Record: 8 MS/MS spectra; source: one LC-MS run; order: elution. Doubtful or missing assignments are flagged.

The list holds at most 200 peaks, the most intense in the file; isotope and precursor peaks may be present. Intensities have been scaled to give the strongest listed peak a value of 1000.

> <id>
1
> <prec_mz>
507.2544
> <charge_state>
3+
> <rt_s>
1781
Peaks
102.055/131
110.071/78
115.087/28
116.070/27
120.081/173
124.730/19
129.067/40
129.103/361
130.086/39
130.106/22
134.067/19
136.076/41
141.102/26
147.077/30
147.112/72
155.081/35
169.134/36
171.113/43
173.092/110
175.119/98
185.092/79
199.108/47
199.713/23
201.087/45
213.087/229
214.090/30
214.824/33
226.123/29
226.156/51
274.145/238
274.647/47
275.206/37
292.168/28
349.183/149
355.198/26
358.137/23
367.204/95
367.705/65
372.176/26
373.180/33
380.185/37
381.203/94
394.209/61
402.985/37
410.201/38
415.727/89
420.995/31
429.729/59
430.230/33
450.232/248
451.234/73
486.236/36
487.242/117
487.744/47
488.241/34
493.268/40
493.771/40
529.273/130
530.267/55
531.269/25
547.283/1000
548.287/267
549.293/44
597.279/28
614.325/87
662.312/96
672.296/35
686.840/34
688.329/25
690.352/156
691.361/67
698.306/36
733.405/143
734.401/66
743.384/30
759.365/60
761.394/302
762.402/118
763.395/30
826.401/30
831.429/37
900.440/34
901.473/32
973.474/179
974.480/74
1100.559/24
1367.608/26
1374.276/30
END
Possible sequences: no peptide assigned

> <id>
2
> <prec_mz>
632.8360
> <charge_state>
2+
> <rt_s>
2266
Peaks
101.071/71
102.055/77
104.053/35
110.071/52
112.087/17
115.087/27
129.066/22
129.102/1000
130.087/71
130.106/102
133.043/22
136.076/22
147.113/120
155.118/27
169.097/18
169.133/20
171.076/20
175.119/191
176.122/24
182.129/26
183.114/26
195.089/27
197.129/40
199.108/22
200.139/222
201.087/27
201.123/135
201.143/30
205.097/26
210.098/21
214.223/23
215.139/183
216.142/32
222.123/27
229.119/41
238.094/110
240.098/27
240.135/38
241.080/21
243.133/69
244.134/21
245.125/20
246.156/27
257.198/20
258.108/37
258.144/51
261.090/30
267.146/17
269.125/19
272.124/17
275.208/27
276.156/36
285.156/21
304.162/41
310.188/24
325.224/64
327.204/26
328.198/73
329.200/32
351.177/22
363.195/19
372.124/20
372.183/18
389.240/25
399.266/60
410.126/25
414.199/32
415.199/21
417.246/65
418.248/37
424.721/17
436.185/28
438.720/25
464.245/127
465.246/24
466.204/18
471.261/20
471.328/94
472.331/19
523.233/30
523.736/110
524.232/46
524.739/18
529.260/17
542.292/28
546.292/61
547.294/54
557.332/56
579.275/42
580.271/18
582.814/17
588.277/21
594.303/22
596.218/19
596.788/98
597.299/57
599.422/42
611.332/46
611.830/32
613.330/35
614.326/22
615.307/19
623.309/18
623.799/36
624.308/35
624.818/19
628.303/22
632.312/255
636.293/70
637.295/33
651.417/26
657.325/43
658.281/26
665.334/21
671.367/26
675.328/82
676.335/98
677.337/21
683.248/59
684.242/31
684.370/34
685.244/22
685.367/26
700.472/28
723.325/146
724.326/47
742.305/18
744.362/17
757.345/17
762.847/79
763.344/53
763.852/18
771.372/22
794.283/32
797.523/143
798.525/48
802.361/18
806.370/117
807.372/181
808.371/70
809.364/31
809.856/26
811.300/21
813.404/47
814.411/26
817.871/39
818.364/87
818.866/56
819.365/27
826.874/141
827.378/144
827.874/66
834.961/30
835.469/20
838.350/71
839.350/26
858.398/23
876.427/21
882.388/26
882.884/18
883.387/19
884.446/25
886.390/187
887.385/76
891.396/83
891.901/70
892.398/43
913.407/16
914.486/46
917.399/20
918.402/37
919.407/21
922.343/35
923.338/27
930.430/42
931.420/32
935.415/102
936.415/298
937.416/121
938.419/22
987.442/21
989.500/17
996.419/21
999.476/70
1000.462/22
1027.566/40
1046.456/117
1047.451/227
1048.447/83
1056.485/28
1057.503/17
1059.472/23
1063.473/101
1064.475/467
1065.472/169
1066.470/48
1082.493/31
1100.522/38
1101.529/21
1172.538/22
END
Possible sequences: unknown

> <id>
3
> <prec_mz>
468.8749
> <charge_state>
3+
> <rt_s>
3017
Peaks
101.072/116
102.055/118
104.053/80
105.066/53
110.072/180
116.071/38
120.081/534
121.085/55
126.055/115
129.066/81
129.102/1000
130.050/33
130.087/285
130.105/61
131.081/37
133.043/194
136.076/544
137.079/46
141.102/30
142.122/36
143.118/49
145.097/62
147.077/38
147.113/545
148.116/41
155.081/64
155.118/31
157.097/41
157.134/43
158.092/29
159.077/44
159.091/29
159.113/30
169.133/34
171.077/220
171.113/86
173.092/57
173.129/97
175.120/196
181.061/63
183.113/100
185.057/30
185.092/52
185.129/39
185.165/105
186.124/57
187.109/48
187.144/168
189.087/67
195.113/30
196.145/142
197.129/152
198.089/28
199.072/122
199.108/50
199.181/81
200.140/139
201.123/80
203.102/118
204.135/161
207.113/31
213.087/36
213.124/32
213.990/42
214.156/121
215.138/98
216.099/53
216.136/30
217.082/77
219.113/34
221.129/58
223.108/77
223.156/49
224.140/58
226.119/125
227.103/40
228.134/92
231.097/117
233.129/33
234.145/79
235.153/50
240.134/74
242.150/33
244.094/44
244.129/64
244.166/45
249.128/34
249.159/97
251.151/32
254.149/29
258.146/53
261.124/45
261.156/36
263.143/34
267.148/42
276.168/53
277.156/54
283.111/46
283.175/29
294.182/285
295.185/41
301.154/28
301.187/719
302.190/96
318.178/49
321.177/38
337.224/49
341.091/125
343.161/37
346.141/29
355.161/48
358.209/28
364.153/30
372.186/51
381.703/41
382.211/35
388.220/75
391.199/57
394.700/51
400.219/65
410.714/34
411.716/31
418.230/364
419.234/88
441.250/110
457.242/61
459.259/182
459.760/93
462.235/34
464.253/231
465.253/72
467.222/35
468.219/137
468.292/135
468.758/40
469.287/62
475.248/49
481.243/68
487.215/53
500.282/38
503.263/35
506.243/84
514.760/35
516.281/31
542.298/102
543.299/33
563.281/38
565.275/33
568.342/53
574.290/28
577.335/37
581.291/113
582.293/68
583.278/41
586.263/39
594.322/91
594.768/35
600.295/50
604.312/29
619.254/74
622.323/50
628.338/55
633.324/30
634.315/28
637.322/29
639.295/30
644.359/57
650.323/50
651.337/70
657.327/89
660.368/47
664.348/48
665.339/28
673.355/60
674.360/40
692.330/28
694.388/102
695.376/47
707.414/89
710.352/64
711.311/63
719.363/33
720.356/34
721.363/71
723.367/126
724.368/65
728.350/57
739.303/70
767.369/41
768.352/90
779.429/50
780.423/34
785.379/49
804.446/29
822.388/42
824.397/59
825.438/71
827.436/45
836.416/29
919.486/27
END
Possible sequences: unknown

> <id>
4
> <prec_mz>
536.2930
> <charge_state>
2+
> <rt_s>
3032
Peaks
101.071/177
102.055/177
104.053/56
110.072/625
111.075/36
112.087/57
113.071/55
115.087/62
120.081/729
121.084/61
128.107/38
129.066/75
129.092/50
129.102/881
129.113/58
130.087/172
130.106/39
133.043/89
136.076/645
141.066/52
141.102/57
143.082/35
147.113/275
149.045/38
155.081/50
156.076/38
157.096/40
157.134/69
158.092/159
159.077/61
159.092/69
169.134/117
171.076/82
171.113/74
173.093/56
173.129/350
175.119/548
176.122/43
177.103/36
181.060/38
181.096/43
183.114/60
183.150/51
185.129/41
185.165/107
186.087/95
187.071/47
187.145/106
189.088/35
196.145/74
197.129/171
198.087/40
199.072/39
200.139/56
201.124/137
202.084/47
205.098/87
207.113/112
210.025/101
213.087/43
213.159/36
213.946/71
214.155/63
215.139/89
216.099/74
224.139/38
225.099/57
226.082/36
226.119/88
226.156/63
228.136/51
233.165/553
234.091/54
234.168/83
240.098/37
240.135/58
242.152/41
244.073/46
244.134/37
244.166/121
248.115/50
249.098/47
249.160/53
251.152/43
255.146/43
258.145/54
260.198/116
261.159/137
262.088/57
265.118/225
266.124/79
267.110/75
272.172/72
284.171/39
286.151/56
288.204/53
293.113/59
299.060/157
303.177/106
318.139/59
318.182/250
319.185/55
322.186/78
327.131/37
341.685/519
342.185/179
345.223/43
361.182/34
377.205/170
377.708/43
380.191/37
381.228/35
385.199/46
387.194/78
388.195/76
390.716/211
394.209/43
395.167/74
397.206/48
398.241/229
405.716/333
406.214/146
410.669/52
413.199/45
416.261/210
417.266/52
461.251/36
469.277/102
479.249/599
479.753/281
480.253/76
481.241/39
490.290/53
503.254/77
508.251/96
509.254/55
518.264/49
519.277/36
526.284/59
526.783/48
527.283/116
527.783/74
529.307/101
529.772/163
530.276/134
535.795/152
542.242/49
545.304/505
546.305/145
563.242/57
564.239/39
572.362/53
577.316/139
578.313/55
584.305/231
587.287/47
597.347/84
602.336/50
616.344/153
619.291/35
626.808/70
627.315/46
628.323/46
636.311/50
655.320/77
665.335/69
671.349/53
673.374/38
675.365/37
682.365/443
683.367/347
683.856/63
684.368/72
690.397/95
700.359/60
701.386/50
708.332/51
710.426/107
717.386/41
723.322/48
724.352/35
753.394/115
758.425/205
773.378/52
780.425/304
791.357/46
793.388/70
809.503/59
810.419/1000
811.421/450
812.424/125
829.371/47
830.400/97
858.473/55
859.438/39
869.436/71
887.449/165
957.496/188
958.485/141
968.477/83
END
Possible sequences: {"LVQEGEQLR": "35%", "DQAIVEQIR": "5%"}
The evidence is split between these peptides.
Ion assignments (best match): 101.071: imm(Q), 102.055: imm(E), 112.087: imm(R-17), 129.113: imm(R), 158.092: y1-17, 175.119: y1, 176.122: y1 13C, 185.165: a2, 213.159: b2, 288.204: y2, 416.261: y3, 417.266: y3 13C, 527.283: b5, 545.304: y4, 546.305: y4 13C

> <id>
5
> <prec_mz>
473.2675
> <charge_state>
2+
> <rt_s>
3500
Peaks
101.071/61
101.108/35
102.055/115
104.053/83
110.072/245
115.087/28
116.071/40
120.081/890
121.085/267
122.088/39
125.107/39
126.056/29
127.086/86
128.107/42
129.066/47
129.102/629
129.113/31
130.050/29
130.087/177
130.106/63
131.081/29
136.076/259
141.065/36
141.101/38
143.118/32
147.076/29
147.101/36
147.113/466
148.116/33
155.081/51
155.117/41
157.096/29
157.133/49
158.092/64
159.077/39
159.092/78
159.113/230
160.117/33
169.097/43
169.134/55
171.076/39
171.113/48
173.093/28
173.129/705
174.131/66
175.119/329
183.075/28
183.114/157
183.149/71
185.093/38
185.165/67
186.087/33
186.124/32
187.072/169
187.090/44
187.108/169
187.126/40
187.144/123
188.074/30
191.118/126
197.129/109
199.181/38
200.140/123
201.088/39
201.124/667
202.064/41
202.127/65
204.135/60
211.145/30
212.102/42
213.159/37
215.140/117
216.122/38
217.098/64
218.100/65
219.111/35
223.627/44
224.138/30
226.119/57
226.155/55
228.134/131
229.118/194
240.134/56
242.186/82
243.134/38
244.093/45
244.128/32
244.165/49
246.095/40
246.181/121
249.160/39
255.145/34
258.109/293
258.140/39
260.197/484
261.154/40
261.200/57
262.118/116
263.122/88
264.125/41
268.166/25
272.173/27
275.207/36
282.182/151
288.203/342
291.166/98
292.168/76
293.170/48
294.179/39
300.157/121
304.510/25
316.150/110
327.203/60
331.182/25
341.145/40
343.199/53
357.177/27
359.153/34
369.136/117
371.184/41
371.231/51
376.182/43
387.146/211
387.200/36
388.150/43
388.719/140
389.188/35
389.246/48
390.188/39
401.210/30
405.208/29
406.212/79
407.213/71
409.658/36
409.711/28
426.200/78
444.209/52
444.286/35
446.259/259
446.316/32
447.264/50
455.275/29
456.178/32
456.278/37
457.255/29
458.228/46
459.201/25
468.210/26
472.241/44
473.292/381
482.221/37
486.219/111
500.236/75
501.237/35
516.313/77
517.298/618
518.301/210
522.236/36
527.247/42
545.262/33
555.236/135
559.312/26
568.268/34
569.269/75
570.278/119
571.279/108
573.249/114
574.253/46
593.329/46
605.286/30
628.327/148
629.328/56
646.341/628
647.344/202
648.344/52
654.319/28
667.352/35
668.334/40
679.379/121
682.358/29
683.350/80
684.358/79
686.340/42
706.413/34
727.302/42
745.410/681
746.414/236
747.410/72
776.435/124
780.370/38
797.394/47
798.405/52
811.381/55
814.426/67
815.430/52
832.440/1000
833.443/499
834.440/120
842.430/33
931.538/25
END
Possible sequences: {"ISVEAGEIK": "99%"}
Molecular formula: C41H72N10O15
Precursor error: +2.7 ppm
Explained intensity: 51%
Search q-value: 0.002
Source protein: rRNA 2'-O-methyltransferase fibrillarin (DPMN_058230, A0A9D4HF98)
Ion assignments: 101.071: int AG-28, 101.108: imm(K), 102.055: imm(E), 129.066: int AG, 129.102: y1-18, 130.087: y1-17, 147.113: y1, 148.116: y1 13C, 159.077: int GE-28, 159.113: int SV-28, 160.117: int SV-28 13C, 169.097: int SV-18, 173.093: int EA-28, 173.129: a2, 174.131: a2 13C, 183.075: int EA-18, 183.114: b2-18, 187.072: int GE, 187.108: int SV, 201.088: int EA, 201.124: b2, 202.127: b2 13C, 215.140: int EI-28, 229.118: int VE, 242.186: y2-18, 243.134: int EI, 258.109: int EAG, 260.197: y2, 261.200: y2 13C, 282.182: b3-18, 300.157: int VEA, 316.150: int SVE, 357.177: int VEAG, 371.231: y3-18, 446.259: y4, 447.264: y4 13C, 517.298: y5, 518.301: y5 13C, 628.327: y6-18, 629.328: y6-18 13C, 646.341: y6, 647.344: y6 13C, 648.344: y6 13C2, 686.340: b7, 745.410: y7, 746.414: y7 13C, 814.426: y8-18, 815.430: y8-18 13C, 832.440: y8, 833.443: y8 13C, 834.440: y8 13C2

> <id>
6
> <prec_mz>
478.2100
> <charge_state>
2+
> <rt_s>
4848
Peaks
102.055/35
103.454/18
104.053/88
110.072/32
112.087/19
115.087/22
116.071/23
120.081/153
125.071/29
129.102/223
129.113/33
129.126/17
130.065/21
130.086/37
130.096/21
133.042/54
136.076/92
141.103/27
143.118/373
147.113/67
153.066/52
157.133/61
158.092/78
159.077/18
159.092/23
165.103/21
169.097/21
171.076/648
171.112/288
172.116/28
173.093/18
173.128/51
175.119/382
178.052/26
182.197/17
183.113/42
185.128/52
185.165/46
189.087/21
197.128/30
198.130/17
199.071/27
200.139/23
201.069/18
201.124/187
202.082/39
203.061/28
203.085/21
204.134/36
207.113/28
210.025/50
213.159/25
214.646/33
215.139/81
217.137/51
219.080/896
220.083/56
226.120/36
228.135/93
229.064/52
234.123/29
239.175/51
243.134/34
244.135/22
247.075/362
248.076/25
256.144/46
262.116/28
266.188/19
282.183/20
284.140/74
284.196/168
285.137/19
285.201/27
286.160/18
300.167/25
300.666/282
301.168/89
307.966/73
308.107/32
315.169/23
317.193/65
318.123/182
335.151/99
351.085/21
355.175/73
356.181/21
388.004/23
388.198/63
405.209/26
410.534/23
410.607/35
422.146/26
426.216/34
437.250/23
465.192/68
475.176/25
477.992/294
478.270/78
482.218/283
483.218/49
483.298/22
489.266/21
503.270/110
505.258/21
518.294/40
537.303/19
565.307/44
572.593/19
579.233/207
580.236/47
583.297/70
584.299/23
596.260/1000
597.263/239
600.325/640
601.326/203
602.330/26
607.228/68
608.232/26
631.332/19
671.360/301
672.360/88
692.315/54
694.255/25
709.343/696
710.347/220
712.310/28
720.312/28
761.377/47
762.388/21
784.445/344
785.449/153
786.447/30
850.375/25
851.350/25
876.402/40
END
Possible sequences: {"DMINFC[Carbamidomethyl]R": "80%"}
Ion assignments: 104.053: imm(M), 112.087: imm(R-17), 120.081: imm(F), 129.113: imm(R), 133.042: imm(C(cam)), 158.092: y1-17, 175.119: y1, 200.139: int IN-28, 219.080: a2, 220.083: a2 13C, 228.135: int IN, 229.064: b2-18, 234.123: int NF-28, 247.075: b2, 248.076: b2 13C, 262.116: int NF, 308.107: int FC[Carbamidomethyl], 318.123: y2-17, 335.151: y2, 355.175: y5^2, 465.192: y3-17, 482.218: y3, 483.218: y3 13C, 579.233: y4-17, 580.236: y4-17 13C, 596.260: y4, 597.263: y4 13C, 692.315: y5-17, 709.343: y5, 710.347: y5 13C

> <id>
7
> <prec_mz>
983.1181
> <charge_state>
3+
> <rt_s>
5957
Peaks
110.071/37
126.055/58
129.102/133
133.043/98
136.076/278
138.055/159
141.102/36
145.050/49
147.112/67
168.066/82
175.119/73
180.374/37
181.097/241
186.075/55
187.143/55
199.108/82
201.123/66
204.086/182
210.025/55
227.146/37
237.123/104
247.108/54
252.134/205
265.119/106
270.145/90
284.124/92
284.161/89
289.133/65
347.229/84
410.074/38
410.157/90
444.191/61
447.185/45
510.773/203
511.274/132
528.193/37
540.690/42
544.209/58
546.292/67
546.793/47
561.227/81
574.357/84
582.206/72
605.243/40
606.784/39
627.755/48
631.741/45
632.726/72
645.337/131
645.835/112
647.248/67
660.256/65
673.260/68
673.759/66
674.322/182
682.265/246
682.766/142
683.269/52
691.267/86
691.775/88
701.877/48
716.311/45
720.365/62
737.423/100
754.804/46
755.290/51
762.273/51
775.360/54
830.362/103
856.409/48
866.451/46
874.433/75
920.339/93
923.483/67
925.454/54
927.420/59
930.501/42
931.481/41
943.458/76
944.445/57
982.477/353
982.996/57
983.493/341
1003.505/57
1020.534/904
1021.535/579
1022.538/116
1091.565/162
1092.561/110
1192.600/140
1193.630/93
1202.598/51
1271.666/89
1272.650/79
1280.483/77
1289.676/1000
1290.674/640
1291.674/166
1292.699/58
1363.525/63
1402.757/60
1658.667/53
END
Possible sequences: no peptide assigned
A peptide near this m/z would explain some peaks: C[Carbamidomethyl]KDNEDGTC[Carbamidomethyl]TVTYLPTAPGEYNITVK (3+), giving 147.112: y1, 289.133: b2, 347.229: y3, 574.357: y5, 647.248: b5, 737.423: y6, 762.273: b6, 920.339: b8, 923.483: y8, 1020.534: y9, 1280.483: b11, 1289.676: y12, 1402.757: y13

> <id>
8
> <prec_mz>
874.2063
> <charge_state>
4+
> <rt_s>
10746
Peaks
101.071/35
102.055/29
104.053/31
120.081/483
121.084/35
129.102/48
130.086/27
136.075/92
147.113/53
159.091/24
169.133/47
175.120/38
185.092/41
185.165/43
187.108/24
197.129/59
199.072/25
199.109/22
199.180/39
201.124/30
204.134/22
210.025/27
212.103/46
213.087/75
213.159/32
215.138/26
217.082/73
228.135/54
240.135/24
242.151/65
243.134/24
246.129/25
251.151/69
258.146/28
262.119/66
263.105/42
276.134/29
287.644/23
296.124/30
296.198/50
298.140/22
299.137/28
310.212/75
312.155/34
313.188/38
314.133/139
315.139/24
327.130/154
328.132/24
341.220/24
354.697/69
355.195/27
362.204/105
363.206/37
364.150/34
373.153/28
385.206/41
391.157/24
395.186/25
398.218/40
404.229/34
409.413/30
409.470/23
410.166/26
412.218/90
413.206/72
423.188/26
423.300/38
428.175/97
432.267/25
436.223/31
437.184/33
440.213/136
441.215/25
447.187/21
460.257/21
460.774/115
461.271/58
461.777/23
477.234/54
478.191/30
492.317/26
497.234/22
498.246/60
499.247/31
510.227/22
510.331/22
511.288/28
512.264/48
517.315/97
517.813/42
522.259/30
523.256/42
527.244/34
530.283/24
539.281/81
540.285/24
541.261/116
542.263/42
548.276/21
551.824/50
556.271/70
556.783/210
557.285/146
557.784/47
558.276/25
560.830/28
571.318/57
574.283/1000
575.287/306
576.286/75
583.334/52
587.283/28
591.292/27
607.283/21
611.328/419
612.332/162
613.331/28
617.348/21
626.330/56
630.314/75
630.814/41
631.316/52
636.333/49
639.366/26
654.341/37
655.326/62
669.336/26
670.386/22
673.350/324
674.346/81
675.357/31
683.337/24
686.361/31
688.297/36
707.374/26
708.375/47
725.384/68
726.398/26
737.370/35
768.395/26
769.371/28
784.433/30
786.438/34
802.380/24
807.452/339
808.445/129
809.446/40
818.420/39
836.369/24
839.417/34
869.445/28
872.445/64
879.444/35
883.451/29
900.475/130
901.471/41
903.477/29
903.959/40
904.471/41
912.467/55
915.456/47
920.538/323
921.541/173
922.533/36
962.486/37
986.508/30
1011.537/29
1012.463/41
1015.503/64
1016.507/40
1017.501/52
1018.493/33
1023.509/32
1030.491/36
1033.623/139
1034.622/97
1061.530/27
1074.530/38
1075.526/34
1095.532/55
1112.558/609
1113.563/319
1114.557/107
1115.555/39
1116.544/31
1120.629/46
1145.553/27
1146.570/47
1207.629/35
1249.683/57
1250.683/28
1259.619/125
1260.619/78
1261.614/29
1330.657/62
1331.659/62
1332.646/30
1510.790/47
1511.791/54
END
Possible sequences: {"M[Oxidation]HFNVPVLLSELNPTDVQLAFPDNIVPDSQK": "90%"}
Molecular formula: C157H245N39O49S
Precursor error: +10.3 ppm
Explained intensity: 57%
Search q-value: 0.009
Source protein: Uncharacterized protein (DPMN_059409, A0A9D4C424)
Ion assignments: 101.071: imm(Q), 102.055: imm(E), 104.053: imm(M), 120.081: imm(F), 121.084: imm(F) 13C, 129.102: y1-18, 130.086: y1-17, 147.113: y1, 169.133: int VP-28, 185.092: int PD-28, 185.165: int VL-28, 197.129: int VP, 199.072: int SE-18, 199.109: int PT, 201.124: int LS, 212.103: int NP, 213.087: int PD, 213.159: int VL, 215.138: int EL-28, 217.082: int SE, 228.135: int LN, 242.151: int QL, 243.134: int EL, 258.146: y2-17, 262.119: int FN, 287.644: y5^2, 296.198: int VPV, 310.212: int PVL, 312.155: int VPD, 313.188: int QLA, 314.133: b5-18^2, 327.130: int PDN, 328.132: int PDN 13C, 341.220: int VQL, 362.204: y3, 363.206: y3 13C, 385.206: y7-17^2, 413.206: int PTDV, 428.175: int NPTD, 440.213: int PDNI, 441.215: int PDNI 13C, 460.257: int QLAF, 477.234: y4, 498.246: int HFNV, 499.247: int HFNV 13C, 510.331: int PVLLS, 539.281: int PDNIV, 540.285: int PDNIV 13C, 541.261: int PTDVQ, 542.263: int PTDVQ 13C, 548.276: y10-17^2, 556.271: y5-18, 556.783: y10^2, 557.285: y10^2 13C, 557.784: y10^2 13C2, 574.283: y5, 575.287: y5 13C, 576.286: y5 13C2, 630.314: y11^2, 630.814: y11^2 13C, 631.316: y11^2 13C2, 636.333: int PDNIVP, 654.341: int PTDVQL, 673.350: y6, 786.438: y7, 883.451: y8-17, 900.475: y8, 901.471: y8 13C, 912.467: b16^2, 1015.503: y9, 1016.507: y9 13C, 1017.501: b18-17^2, 1095.532: y10-17, 1112.558: y10, 1113.563: y10 13C, 1114.557: y10 13C2, 1115.555: y10 13C3, 1259.619: y11, 1260.619: y11 13C, 1261.614: y11 13C2, 1330.657: y12, 1331.659: y12 13C, 1510.790: b13, 1511.791: b13 13C

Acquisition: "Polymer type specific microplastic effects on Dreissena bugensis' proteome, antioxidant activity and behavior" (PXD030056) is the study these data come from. The biological source of the sample is Dreissena rostriformis bugensis. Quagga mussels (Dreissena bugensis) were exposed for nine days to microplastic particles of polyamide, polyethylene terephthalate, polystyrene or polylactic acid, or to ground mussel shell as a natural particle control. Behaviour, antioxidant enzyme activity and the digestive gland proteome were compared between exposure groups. Conditions of this sample: material: digestive gland. Proteins were digested with trypsin. Mass spectrometer used: Q Exactive HF-X.